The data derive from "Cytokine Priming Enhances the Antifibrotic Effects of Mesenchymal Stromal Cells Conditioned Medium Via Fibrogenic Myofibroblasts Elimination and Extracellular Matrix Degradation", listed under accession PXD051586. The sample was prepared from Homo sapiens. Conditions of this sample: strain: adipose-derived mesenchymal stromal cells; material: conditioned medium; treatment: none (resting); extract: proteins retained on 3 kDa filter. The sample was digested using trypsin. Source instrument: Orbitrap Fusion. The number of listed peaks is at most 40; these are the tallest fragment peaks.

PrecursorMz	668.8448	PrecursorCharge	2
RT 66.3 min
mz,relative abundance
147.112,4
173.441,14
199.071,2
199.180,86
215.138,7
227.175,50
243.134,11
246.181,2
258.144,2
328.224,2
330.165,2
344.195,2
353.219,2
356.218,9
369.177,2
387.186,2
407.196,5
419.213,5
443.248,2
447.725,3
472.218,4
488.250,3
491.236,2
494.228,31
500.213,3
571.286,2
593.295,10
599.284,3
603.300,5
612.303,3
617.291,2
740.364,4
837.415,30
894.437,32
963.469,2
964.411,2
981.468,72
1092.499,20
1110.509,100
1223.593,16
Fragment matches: 147.112: y(1) | 246.181: y(2) | 407.196: y(3) | 494.228: y(4) | 593.295: y(5) | 740.364: y(6) | 837.415: y(7) | 419.213: y(7)²⁺ | 894.437: y(8) | 447.725: y(8)²⁺ | 981.468: y(9) | 491.236: y(9)²⁺ | 1110.509: y(10) | 1223.593: y(11) | 612.303: y(11)²⁺ | 227.175: b(2) | 356.218: b(3) | 443.248: b(4) | 963.469: y(9)-H2O | 1092.499: y(10)-H2O | 603.300: y(11)-H2O²⁺ | 199.180: a(2) | 328.224: a(3) | 215.138: internal LE-CO | 243.134: internal LE | 330.165: internal LES | 344.195: internal PFV | 387.186: internal LESG
Ranking:
1. ILESGPFVSC(cm)VK, 0.99
Modifications: carboxymethylation on C10
Formula: C60H97N13O19S
Bond coverage: 11 of 11
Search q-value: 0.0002
Protein's organism: Bos taurus